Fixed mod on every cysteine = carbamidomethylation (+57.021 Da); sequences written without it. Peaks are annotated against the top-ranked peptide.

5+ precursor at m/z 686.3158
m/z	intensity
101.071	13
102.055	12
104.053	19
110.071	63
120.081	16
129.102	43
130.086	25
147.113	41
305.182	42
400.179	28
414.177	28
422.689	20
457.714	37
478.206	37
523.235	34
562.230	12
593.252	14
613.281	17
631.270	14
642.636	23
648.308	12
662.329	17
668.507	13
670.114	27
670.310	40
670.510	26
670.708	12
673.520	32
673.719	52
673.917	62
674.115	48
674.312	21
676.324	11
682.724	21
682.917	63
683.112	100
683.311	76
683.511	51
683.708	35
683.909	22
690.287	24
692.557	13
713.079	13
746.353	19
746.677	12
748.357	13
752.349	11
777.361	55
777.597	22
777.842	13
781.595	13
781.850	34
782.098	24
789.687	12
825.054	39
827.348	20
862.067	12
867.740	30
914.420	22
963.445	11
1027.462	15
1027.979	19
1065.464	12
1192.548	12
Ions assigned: 147.113 -> y(1), 305.182 -> y(3), 662.329 -> y(6), 777.361 -> y(7), 914.420 -> y(8), 457.714 -> y(8)++, 523.235 -> y(9)++, 631.270 -> y(11)++, 748.357 -> y(19)+++, 825.054 -> y(21)+++, 867.740 -> y(22)+++, 562.230 -> b(4), 690.287 -> b(5), 827.348 -> b(6), 414.177 -> b(6)++, 478.206 -> b(7)++, 593.252 -> b(9)++, 963.445 -> b(15)++, 642.636 -> b(15)+++, 1027.462 -> b(16)++, 129.102 -> y(1)-H2O, 130.086 -> y(1)-NH3, 673.520 -> prec-CH4SO^5, 101.071 -> imm Q, 102.055 -> imm E, 104.053 -> imm M, 110.071 -> imm H, 673.719 -> prec-CH4SO^5 isotope, 673.917 -> prec-CH4SO^5 2nd isotope, 674.115 -> prec-CH4SO^5 3rd isotope
Ranked matches:
#1 M[Oxidation]EREQHQTEIRDLQDQLSEMHDELDSAK (0.99)
Elemental formula: C138H223N43O55S2; Cleavages seen: 14 of 27; From protein: Cingulin-like protein 1 (CGNL1, Q0VF96); Location: 691-718; Protein's organism: Homo sapiens; Neutral mass: 3426.543 Da

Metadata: The sample originates from Homo sapiens. Experimental condition: method: Q Exactive, LC-MS/MS. Digestion of the proteins employed trypsin. These are HCD spectra.